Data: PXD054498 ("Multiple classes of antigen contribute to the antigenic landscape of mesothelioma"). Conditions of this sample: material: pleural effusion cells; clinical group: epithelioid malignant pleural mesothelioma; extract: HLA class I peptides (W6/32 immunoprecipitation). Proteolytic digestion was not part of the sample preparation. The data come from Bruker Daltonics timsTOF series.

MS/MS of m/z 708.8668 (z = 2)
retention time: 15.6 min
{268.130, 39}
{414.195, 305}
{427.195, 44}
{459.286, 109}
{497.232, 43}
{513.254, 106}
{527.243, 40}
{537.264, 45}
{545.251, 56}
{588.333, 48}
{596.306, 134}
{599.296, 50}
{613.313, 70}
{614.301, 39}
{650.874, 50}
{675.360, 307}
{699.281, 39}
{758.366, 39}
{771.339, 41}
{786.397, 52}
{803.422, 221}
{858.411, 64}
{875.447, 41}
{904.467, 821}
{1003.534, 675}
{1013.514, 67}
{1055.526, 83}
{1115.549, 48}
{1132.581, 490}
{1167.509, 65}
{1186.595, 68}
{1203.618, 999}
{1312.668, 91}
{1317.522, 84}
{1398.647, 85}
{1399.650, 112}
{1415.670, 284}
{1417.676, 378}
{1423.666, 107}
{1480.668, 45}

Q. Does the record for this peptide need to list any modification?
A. No, none to report.

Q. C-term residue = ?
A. Lysine, written K.

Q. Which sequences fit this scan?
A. NVAEVTQSEIAQK
How sure: 99%

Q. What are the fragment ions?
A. 1203.62: y11+ | 904.47: y8+ | 1003.53: y9+ | 1132.58: y10+ | 675.36: y6+ | 414.20: b4+ | 803.42: y7+ | 596.31: b6-H2O+ | 459.29: y4+ | 513.25: b5+ | 1186.60: y11-NH3+ | 786.40: y7-NH3+ | 1115.55: y10-NH3+ | 588.33: y5+ | 268.13: b3-NH3+ | 614.30: b6+

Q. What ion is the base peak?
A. The identity of the m/z 1203.618 peak is y11+: the last 11 residues (AEVTQSEIAQK), charge 1+.

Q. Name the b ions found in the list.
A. b4, b5 and b6.

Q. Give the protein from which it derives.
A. Alpha-parvin (PARVA, Q9NVD7), residues 142 to 154.